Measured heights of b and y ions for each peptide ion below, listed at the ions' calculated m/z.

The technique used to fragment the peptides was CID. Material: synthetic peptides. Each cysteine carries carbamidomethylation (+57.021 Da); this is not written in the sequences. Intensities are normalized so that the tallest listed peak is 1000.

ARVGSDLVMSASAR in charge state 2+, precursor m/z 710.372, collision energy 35
228.15:45 [b2],
246.16:38 [y2],
327.21:25 [b3],
333.19:42 [y3],
361.19:47 [y7(2+)],
384.24:7 [b4],
399.73:27 [b8(2+)],
404.23:21 [y4],
465.25:54 [b9(2+)],
471.27:26 [b5],
475.24:129 [y9(2+)],
491.26:80 [y5],
508.76:65 [b10(2+)],
544.28:47 [b11(2+)],
547.27:43 [y11(2+)],
586.29:841 [b6],
622.30:262 [y6],
623.32:92 [b13(2+)],
699.38:19 [b7],
721.37:111 [y7],
798.45:104 [b8],
834.45:1000 [y8],
929.49:79 [b9],
949.48:113 [y9],
1016.52:73 [b10],
1036.51:25 [y10],
1087.56:74 [b11],
1093.53:139 [y11],
1174.59:66 [b12],
1192.60:216 [y12],
1245.63:157 [b13]

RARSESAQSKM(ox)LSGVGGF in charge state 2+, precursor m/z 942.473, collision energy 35
280.13:6 [y3],
379.20:12 [y4],
384.25:177 [b3],
436.22:76 [y5],
456.24:14 [y9(2+)],
471.28:106 [b4],
487.24:32 [b9(2+)],
499.75:21 [y10(2+)],
523.25:106 [y6],
551.29:255 [b10(2+)],
563.78:6 [y11(2+)],
600.32:369 [b5],
624.81:54 [b11(2+)],
636.34:187 [y7],
681.35:183 [b12(2+)],
687.35:32 [b6],
750.85:10 [y15(2+)],
753.38:179 [b14(2+)],
758.39:150 [b7],
783.37:123 [y8],
802.91:273 [b15(2+)],
828.90:230 [y16(2+)],
831.42:262 [b16(2+)],
859.93:1000 [b17(2+)],
864.42:82 [y17(2+)],
886.45:402 [b8],
973.48:114 [b9],
998.50:139 [y10],
1101.58:313 [b10],
1126.56:35 [y11],
1197.59:82 [y12],
1248.61:33 [b11],
1284.63:467 [y13],
1361.70:20 [b12],
1413.67:61 [y14],
1500.70:130 [y15],
1505.75:9 [b14],
1604.82:11 [b15],
1656.80:82 [y16],
1727.84:30 [y17]

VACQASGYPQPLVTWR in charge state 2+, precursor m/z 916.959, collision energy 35
331.14:9 [b3],
361.20:47 [y2],
459.20:13 [b4],
462.25:395 [y3],
530.24:50 [b5],
561.31:109 [y4],
580.32:1 [y9(2+)],
608.83:5 [y10(2+)],
617.27:26 [b6],
652.34:4 [y11(2+)],
674.29:42 [b7],
674.40:42 [y5],
751.89:13 [y13(2+)],
771.45:306 [y6],
831.91:96 [y14(2+)],
837.36:515 [b8],
867.43:10 [y15(2+)],
899.51:93 [y7],
934.41:10 [b9],
996.56:1000 [y8],
1062.47:161 [b10],
1159.52:116 [b11],
1159.63:116 [y9],
1216.65:141 [y10],
1272.60:68 [b12],
1303.68:153 [y11],
1371.67:305 [b13],
1374.72:59 [y12],
1472.72:47 [b14],
1502.78:16 [y13],
1658.80:27 [b15],
1662.81:2 [y14]

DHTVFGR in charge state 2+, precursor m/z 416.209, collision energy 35
175.12:35 [y1],
227.11:20 [b4(2+)],
232.14:35 [y2],
253.09:862 [b2],
290.17:5 [y5(2+)],
329.15:23 [b6(2+)],
354.14:157 [b3],
358.70:428 [y6(2+)],
379.21:211 [y3],
453.21:54 [b4],
478.28:435 [y4],
579.32:1000 [y5],
600.28:27 [b5],
657.30:8 [b6],
716.38:17 [y6]

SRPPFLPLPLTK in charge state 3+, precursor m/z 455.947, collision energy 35
147.11:1 [y1],
171.10:1 [b3(2+)],
181.13:1 [y3(2+)],
219.63:3 [b4(2+)],
244.14:3 [b2],
248.16:5 [y2],
293.16:7 [b5(2+)],
334.72:631 [y6(2+)],
341.19:52 [b3],
349.70:1000 [b6(2+)],
361.24:3 [y3],
391.26:45 [y7(2+)],
398.23:19 [b7(2+)],
438.25:13 [b4],
458.30:1 [y4],
503.30:3 [b9(2+)],
513.32:2 [y9(2+)],
561.85:11 [y10(2+)],
571.38:8 [y5],
585.31:117 [b5],
610.36:5 [b11(2+)],
639.90:3 [y11(2+)],
668.43:501 [y6],
698.40:246 [b6],
781.52:8 [y7],
795.45:1 [b7],
908.54:1 [b8],
928.59:1 [y8]

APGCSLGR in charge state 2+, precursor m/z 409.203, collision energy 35
169.10:63 [b2],
175.12:68 [y1],
226.12:16 [b3],
232.14:55 [y2],
325.16:29 [y6(2+)],
345.22:45 [y3],
373.68:1000 [y7(2+)],
386.15:186 [b4],
432.26:122 [y4],
473.18:57 [b5],
586.27:17 [b6],
592.29:42 [y5],
643.29:19 [b7],
649.31:284 [y6],
746.36:21 [y7]

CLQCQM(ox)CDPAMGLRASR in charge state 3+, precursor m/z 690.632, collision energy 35
245.15:20 [y4(2+)],
262.15:18 [y2],
274.12:66 [b2],
330.20:73 [y6(2+)],
333.19:33 [y3],
395.72:55 [y7(2+)],
402.18:126 [b3],
431.24:49 [y8(2+)],
479.77:1000 [y9(2+)],
489.29:31 [y4],
537.28:61 [y10(2+)],
562.21:108 [b4],
602.37:88 [y5],
617.29:230 [y11(2+)],
659.39:363 [y6],
690.81:1 [y12(2+)],
754.84:149 [y13(2+)],
790.44:16 [y7],
834.86:529 [y14(2+)],
837.31:39 [b6],
861.47:20 [y8],
869.35:12 [b14(2+)],
898.89:803 [y15(2+)],
904.87:38 [b15(2+)],
955.43:11 [y16(2+)],
958.53:89 [y9],
997.34:27 [b7],
1073.55:25 [y10],
1112.36:110 [b8],
1209.42:7 [b9],
1233.58:11 [y11],
1280.45:3 [b10],
1411.49:5 [b11]

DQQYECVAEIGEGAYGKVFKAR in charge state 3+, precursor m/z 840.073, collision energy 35
244.09:17 [b2],
246.16:3 [y2],
261.16:4 [y4(2+)],
372.15:53 [b3],
374.25:6 [y3],
403.26:8 [y7(2+)],
484.79:7 [y8(2+)],
520.31:5 [y9(2+)],
521.32:11 [y4],
535.21:52 [b4],
548.82:33 [y10(2+)],
613.34:17 [y11(2+)],
620.39:13 [y5],
641.85:66 [y12(2+)],
664.26:26 [b5],
698.39:84 [y13(2+)],
748.48:10 [y6],
762.91:86 [y14(2+)],
798.43:242 [y15(2+)],
805.50:37 [y7],
847.96:70 [y16(2+)],
923.36:17 [b7],
927.98:415 [y17(2+)],
968.57:12 [y8],
992.50:620 [y18(2+)],
999.45:8 [b18(2+)],
1039.60:5 [y9],
1072.98:4 [b19(2+)],
1074.03:1000 [y19(2+)],
1096.63:11 [y10],
1123.44:18 [b9],
1138.06:603 [y20(2+)],
1172.55:7 [b21(2+)],
1225.67:3 [y11],
1236.52:12 [b10],
1282.69:11 [y12],
1293.54:2 [b11],
1395.77:4 [y13],
1422.58:2 [b12],
1479.61:1 [b13],
1524.82:2 [y14],
1550.64:1 [b14],
1595.85:1 [y15],
1713.71:1 [b15],
1770.73:1 [b16]

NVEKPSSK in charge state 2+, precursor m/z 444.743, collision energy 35
147.11:22 [y1],
214.12:182 [b2],
234.14:12 [y2],
236.13:1 [b4(2+)],
273.67:2 [y5(2+)],
321.18:14 [y3],
328.17:5 [b6(2+)],
338.19:13 [y6(2+)],
343.16:113 [b3],
371.69:7 [b7(2+)],
387.72:257 [y7(2+)],
418.23:299 [y4],
471.26:8 [b4],
546.32:195 [y5],
568.31:3 [b5],
655.34:13 [b6],
675.37:1000 [y6],
742.37:42 [b7],
774.44:55 [y7]

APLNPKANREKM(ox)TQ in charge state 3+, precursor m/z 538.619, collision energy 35
169.10:27 [b2],
248.12:28 [y2],
262.13:2 [y4(2+)],
282.18:92 [b3],
311.19:14 [b6(2+)],
395.16:13 [y3],
396.22:310 [b4],
481.78:36 [b9(2+)],
497.24:76 [y8(2+)],
523.25:136 [y4],
546.30:30 [b10(2+)],
561.29:27 [y9(2+)],
609.82:988 [y10(2+)],
610.35:1000 [b11(2+)],
621.37:9 [b6],
652.30:35 [y5],
666.84:470 [y11(2+)],
683.87:57 [b12(2+)],
692.41:35 [b7],
723.38:300 [y12(2+)],
734.39:306 [b13(2+)],
771.91:55 [y13(2+)],
806.45:6 [b8],
922.44:6 [y7],
962.55:1 [b9],
993.48:15 [y8],
1219.69:1 [b11]

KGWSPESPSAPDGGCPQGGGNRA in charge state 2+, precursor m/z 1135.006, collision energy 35
360.20:2 [y3],
372.20:9 [b3],
417.22:7 [y4],
459.24:36 [b4],
474.24:10 [y5],
531.26:40 [y6],
556.29:7 [b5],
573.24:2 [y12(2+)],
620.29:5 [b12(2+)],
621.77:22 [y13(2+)],
657.29:15 [y14(2+)],
659.32:8 [y7],
677.31:10 [b14(2+)],
685.33:97 [b6],
749.33:35 [y16(2+)],
756.37:139 [y8],
757.32:26 [b15(2+)],
772.36:86 [b7],
792.84:20 [y17(2+)],
857.37:10 [y18(2+)],
869.42:11 [b8],
869.88:11 [b17(2+)],
898.39:25 [b18(2+)],
905.89:86 [y19(2+)],
916.41:45 [y9],
926.90:9 [b19(2+)],
949.41:37 [y20(2+)],
955.41:3 [b20(2+)],
956.45:42 [b9],
973.43:35 [y10],
1012.43:15 [b21(2+)],
1027.48:205 [b10],
1030.45:1000 [y11],
1042.45:26 [y21(2+)],
1070.96:146 [y22(2+)],
1090.48:55 [b22(2+)],
1124.54:4 [b11],
1145.48:15 [y12],
1239.56:582 [b12],
1242.53:435 [y13],
1296.59:13 [b13],
1313.57:96 [y14],
1353.61:14 [b14],
1400.60:36 [y15],
1497.65:329 [y16],
1513.64:59 [b15],
1584.68:188 [y17],
1610.69:4 [b16],
1713.72:20 [y18],
1738.75:26 [b17],
1795.77:3 [b18],
1810.78:187 [y19],
1852.79:9 [b19],
1897.81:45 [y20],
1909.81:4 [b20]